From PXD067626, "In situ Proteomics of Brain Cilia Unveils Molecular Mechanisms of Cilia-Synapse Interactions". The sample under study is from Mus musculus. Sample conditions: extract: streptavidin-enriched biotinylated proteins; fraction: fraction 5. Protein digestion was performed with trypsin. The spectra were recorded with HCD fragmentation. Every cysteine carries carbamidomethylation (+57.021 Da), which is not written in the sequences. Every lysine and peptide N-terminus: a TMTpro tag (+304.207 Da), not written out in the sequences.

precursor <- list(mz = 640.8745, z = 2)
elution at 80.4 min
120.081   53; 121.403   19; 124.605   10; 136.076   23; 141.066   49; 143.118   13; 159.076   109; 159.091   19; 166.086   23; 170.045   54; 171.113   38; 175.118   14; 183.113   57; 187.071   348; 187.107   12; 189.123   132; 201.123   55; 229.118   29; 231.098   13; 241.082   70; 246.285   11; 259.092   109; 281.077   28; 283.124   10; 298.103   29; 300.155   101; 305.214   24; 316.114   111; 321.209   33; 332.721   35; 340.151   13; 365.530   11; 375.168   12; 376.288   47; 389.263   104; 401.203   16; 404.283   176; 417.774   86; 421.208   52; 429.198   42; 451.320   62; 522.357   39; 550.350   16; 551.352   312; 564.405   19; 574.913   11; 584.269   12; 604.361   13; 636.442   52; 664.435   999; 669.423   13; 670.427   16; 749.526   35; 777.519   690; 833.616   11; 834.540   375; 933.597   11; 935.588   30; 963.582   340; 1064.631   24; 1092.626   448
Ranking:
1. VFLLGEEVA (prob. 0.99)
Mods: only the fixed ones | Calculated monoisotopic mass: 1279.7348 Da | Share of listed intensity explained: 84% | Cleavages seen: 7 of 8 | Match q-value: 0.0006 | Protein match: Pyruvate dehydrogenase E1 component subunit beta, mitochondrial (Pdhb, Q9D051) | Residues: 53-61 | Order not fixed by the main ion series: V8-A9
Ions assigned:
120.08 imm. F
159.08 int(GE-CO)
171.11 y2-H2O
187.07 int(GE)
189.12 y2
201.12 int(EV-CO)
229.12 int(EV)
231.10 int(EE-CO)
241.08 int(EE-H2O)
259.09 int(EE)
298.10 int(GEE-H2O)
300.16 y3-H2O
305.21 intact tag
316.11 int(GEE)
376.29 a1
404.28 b1
429.20 y4-H2O
551.35 b2
636.44 a3
664.44 b3
749.53 a4
777.52 b4
834.54 b5
935.59 a6
963.58 b6
1064.63 a7
1092.63 b7